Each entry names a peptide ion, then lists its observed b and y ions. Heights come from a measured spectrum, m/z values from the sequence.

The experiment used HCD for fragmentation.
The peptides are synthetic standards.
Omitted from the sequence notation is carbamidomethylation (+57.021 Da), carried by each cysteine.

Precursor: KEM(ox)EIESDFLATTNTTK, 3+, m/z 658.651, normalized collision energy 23
- 736.38	100 y7
- 665.35	57 y6
- 1125.48	53 b9
- 978.41	38 b8
- 563.24	26 b9^2
- 619.78	23 b10^2
- 849.47	21 y8
- 564.30	16 y5
- 647.31	16 b5
- 655.30	15 b11^2
- 489.71	9 b8^2
- 425.24	7 y8^2
- 776.35	7 b6
- 463.25	6 y4
- 498.77	6 y9^2
- 1238.56	6 b10
- 368.70	4 y7^2
- 388.68	3 b6^2
- 705.83	3 b12^2
- 863.38	3 b7
- 996.54	3 y9
- 147.11	2 y1
- 248.16	1 y2

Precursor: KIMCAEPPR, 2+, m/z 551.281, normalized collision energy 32
- 860.38	100 y7
- 369.22	50 y3
- 729.33	37 y6
- 973.46	34 y8
- 569.30	18 y5
- 242.19	9 b2
- 733.34	9 b6
- 498.27	8 y4
- 175.12	7 y1
- 373.23	5 b3
- 430.69	4 y7^2
- 365.17	3 y6^2
- 272.17	2 y2
- 533.26	2 b4
- 604.29	2 b5

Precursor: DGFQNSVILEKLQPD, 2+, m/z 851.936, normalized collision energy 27
- 231.10	100 y2
- 1472.77	15 b13
- 955.55	11 y8
- 842.46	10 y7
- 600.34	8 y5
- 320.12	7 b3
- 729.38	7 y6
- 748.33	5 b7
- 1344.72	5 b12
- 448.18	4 b4
- 562.23	4 b5
- 649.26	4 b6
- 861.41	4 b8
- 359.16	3 y3
- 1054.61	3 y9
- 1103.54	3 b10
- 1255.69	3 y11
- 134.04	2 y1
- 974.49	2 b9
- 1141.65	2 y10
- 736.89	1 b13^2

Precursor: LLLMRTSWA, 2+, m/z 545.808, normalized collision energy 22
- 864.44	100 y7
- 227.18	56 b2
- 751.36	26 y6
- 815.48	22 b7
- 501.28	20 b8^2
- 276.13	12 y2
- 432.72	12 y7^2
- 620.32	11 y5
- 340.26	10 b3
- 977.52	9 y8

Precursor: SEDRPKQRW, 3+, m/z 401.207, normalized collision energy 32
- 493.27	100 y7^2
- 557.79	80 y8^2
- 435.76	58 y6^2
- 714.40	29 y5
- 489.26	16 y3
- 217.08	13 b2
- 357.71	7 y5^2
- 617.35	7 y4
- 205.10	6 y1
- 488.21	6 b4
- 361.20	5 y2

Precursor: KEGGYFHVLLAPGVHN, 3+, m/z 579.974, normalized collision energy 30
- 410.19	100 b7^2
- 523.26	84 y5
- 459.73	51 b8^2
- 270.12	42 y2
- 516.27	35 b9^2
- 594.30	35 y6
- 682.32	27 b6
- 707.38	26 y7
- 819.38	26 b7
- 572.81	18 b10^2
- 608.33	18 b11^2
- 740.89	12 y14^2
- 805.41	11 y15^2
- 685.37	10 b13^2
- 133.06	9 y1
- 919.54	8 y9
- 734.90	6 b14^2
- 262.13	5 y5^2
- 528.80	5 y10^2
- 918.45	5 b8
- 426.21	4 y4
- 258.14	3 b2
- 369.19	3 y3
- 535.25	3 b5
- 1215.65	3 b11
- 602.34	2 y11^2
- 683.87	2 y12^2
- 712.38	2 y13^2
- 803.43	2 b15^2
- 1031.53	2 b9
- 1144.61	2 b10
- 656.86	1 b12^2
- 1056.59	1 y10

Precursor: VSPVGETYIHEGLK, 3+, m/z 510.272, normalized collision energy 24
- 671.85	100 y12^2
- 573.79	30 y10^2
- 187.11	26 b2
- 159.11	21 y3^2
- 715.37	16 y13^2
- 623.33	14 y11^2
- 583.32	7 y5
- 1146.58	7 y10
- 446.26	2 y4
- 480.76	2 y8^2
- 696.40	2 y6
- 960.51	2 y8

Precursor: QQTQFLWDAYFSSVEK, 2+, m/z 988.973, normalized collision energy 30
- 1231.56	100 y10
- 1045.48	77 y9
- 696.36	70 y6
- 549.29	67 y5
- 930.46	54 y8
- 1344.65	53 y11
- 257.12	50 b2
- 859.42	43 y7
- 462.26	40 y4
- 358.17	35 b3
- 1491.72	29 y12
- 276.16	25 y2
- 147.11	18 y1
- 375.22	17 y3
- 633.30	13 b5
- 486.23	10 b4
- 1720.82	10 y14
- 1619.77	6 y13
- 746.38	5 b6
- 1047.49	5 b8
- 932.46	3 b7

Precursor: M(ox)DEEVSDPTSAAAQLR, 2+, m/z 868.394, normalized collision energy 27
- 914.51	100 y9
- 1116.56	80 y11
- 521.15	53 b4
- 392.11	28 b3
- 620.22	28 b5
- 1029.53	27 y10
- 263.07	25 b2
- 1215.63	24 y12
- 558.34	13 y5
- 822.28	13 b7
- 487.30	11 y4
- 1344.68	11 y13
- 716.40	9 y7
- 629.37	8 y6
- 416.26	7 y3
- 288.20	6 y2
- 707.26	6 b6
- 175.12	5 y1
- 817.45	4 y8
- 1473.72	3 y14
- 1178.45	2 b11
- 457.76	1 y9^2
- 1020.38	1 b9
- 1249.49	1 b12

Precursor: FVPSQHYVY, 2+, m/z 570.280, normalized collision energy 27
- 447.21	100 y7^2
- 893.42	71 y7
- 247.14	22 b2
- 182.08	9 y1
- 796.36	4 y6
- 281.15	3 y2
- 581.27	3 y4
- 958.48	2 b8
- 709.33	1 y5
- 859.41	1 b7

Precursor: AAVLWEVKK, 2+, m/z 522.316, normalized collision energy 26
- 802.48	100 y6
- 689.40	92 y5
- 451.28	72 y7^2
- 242.15	63 b3
- 901.55	36 y7
- 486.80	28 y8^2
- 143.08	22 b2
- 503.32	18 y4
- 147.11	16 y1
- 401.74	16 y6^2
- 355.23	13 b4
- 275.21	9 y2
- 374.28	9 y3
- 670.36	8 b6
- 769.42	7 b7
- 541.31	4 b5
- 345.20	3 y5^2
- 972.59	3 y8

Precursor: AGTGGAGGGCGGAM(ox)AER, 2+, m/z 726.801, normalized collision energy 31
- 1038.41	100 y11
- 981.39	44 y10
- 707.31	37 y7
- 924.37	29 y9
- 1109.45	22 y12
- 867.34	21 y8
- 612.25	20 y14^2
- 1166.47	18 y13
- 175.12	15 y1
- 375.20	15 y3
- 662.77	15 y15^2
- 650.29	14 y6
- 344.16	12 b5
- 519.71	11 y11^2
- 522.23	11 y4
- 555.23	11 y12^2
- 415.19	10 b6
- 1223.49	10 y14
- 287.14	9 b4
- 583.74	9 y13^2
- 304.16	8 y2
- 691.28	8 y16^2
- 593.27	7 y5
- 230.11	6 b3
- 129.07	3 b2
- 434.18	3 y8^2
- 472.22	3 b7
- 491.20	3 y10^2
- 462.69	2 y9^2
- 529.24	1 b8
- 746.29	1 b10